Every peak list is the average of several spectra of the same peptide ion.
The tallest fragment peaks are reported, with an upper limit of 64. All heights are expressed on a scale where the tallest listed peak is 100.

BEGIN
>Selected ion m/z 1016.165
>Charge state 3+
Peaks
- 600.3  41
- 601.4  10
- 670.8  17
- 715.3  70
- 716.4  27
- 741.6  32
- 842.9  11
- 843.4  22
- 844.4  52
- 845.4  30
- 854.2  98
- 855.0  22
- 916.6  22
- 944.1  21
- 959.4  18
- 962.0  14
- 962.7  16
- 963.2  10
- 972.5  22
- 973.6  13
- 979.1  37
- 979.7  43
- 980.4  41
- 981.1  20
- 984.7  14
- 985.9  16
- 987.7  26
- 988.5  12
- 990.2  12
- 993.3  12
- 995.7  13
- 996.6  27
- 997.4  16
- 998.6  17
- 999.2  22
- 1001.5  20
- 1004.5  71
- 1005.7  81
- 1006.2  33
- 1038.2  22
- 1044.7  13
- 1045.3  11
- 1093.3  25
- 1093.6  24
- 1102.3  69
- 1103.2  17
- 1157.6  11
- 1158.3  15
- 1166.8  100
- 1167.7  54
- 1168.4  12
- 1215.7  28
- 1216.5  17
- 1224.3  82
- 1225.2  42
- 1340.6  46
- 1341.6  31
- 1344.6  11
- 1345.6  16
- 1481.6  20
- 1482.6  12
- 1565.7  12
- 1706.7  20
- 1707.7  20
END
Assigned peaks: 844.4 [y6]; 959.4 [y7]; 1215.7 [y9]; 1344.6 [y10]; 1481.6 [y11]; 741.6 [y11++]; 1706.7 [y13]; 854.2 [y13++]; 987.7 [y16++]; 1038.2 [y17++]; 1166.8 [y19++]; 1224.3 [y20++]; 1345.6 [y22++]; 600.3 [b5]; 715.3 [b6]; 843.4 [b7]; 972.5 [b8]; 1340.6 [b12]; 670.8 [b12++]; 1565.7 [b14]; 916.6 [b16++]; 980.4 [b17++]; 1044.7 [b18++]; 1102.3 [b19++]; 842.9 [b15-H2O++]; 601.4 [b5 isotope]; 845.4 [y6 isotope]; 973.6 [b8 isotope]; 1216.5 [y9 isotope]; 1341.6 [b12 isotope]; 1482.6 [y11 isotope]; 1707.7 [y13 isotope]
Proposed peptides:
1. AREKDDKETPAVPKHEQKDQYAFC[Carbamidomethyl]R, 0.99
Mods: carbamidomethylation on C24 | Formula: C130H204N40O43S | Protein match: Triadin (Trdn, Q9QX75) | Position in protein: 247-271 | Stretches of unproven order: A1-E3, K4-D5, P10-V12, P13-K14, Q20-R25

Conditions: Organism: Rattus norvegicus. The peptide ions were fragmented by CID. Fragment masses are of low resolution, good to about 0.5 m/z.